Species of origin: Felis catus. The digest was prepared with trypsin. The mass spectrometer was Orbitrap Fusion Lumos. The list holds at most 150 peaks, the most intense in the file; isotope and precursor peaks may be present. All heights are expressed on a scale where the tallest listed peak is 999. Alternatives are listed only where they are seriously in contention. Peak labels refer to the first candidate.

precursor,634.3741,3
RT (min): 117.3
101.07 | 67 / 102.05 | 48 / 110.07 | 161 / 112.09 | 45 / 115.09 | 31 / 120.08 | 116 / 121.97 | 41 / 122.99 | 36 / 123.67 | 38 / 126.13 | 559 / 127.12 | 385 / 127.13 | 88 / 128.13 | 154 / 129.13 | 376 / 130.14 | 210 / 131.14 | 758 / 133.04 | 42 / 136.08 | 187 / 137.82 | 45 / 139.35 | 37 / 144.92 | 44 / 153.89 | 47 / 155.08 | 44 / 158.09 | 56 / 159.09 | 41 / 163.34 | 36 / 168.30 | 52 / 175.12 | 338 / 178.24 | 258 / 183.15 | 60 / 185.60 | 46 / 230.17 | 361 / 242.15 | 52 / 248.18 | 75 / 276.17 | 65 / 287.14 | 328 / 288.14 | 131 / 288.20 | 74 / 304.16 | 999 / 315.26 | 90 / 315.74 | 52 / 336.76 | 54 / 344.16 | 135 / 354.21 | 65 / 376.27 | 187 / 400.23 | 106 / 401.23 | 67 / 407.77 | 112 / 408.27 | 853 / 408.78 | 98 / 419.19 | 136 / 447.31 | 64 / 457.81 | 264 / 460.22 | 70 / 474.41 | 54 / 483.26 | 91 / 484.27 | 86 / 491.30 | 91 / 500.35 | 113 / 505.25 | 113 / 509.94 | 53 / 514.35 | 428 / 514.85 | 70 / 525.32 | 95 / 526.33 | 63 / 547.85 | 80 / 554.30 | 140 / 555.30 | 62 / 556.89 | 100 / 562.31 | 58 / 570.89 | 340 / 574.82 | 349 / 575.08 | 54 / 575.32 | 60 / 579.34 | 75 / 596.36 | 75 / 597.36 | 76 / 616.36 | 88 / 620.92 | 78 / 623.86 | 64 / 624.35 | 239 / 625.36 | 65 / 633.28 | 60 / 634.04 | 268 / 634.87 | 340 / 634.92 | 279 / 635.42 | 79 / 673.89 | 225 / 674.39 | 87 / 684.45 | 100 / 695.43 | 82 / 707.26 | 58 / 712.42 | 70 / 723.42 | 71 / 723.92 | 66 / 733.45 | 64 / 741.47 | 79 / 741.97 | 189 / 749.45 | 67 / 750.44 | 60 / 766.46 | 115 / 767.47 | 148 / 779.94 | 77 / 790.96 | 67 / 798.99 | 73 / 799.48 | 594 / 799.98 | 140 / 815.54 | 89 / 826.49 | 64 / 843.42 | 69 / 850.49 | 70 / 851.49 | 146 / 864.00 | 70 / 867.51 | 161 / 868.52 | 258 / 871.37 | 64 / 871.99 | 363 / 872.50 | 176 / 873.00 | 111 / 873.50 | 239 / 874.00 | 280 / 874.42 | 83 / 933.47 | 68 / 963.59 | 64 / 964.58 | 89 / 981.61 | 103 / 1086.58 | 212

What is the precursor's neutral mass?
Multiplying (m/z − 1.00728) by 3 gives a neutral mass of 1900.100 Da.

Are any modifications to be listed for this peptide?
Yes, as follows: a TMT 6/10/11-plex tag on the N-terminus and a TMT 6/10/11-plex tag on K2.

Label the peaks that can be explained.
175.12 (y1), 304.16 (y2), 419.19 (y3), 874.42 (y7), 1086.58 (y9), 779.94 (y11++), 815.54 (b3), 408.27 (b3++), 457.81 (b4++), 514.35 (b5++), 570.89 (b6++), 684.45 (b8++), 741.97 (b9++), 799.48 (b10++), 864.00 (b11++), 158.09 (y1-NH3), 733.45 (b9-NH3++), 790.96 (b10-NH3++), 315.26 (a1), 101.07 (immonium Q), 102.05 (immonium E), 112.09 (immonium R-NH3), 230.17 (whole tag), 126.13 (reporter ion), 127.12 (reporter ion), 127.13 (reporter ion), 128.13 (reporter ion), 129.13 (reporter ion), 130.14 (reporter ion), 131.14 (reporter ion), 408.78 (b3++ 13C), 514.85 (b5++ 13C), 799.98 (b10++ 13C)

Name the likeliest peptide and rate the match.
1) (+229.16)-LK(+229.16)DVLLQVDDER	0.99

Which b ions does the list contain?
b3, b4, b5, b6, b8, b9, b10 and b11.

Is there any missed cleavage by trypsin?
Yes, 1; the enzyme did not cut after K2.

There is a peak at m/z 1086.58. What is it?
m/z 1086.58 corresponds to y9, i.e. the last 9 residues (VLLQVDDER), charge 1+.

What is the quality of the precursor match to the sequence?
That is an error of -1.6 ppm, since the calculated m/z is 634.3751.